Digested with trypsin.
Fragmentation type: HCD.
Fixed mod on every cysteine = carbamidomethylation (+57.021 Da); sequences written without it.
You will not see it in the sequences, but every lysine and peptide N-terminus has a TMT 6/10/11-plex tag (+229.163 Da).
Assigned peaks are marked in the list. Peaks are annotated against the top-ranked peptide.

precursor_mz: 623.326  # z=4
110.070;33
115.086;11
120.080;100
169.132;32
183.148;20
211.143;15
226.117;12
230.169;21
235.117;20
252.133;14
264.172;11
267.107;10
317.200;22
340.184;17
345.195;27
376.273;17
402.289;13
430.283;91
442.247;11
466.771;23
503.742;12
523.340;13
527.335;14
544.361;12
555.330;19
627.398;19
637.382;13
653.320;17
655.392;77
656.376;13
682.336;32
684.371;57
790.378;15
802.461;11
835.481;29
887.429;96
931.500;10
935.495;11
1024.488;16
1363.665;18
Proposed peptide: no reliable match
Observed mass: 2489.275 Da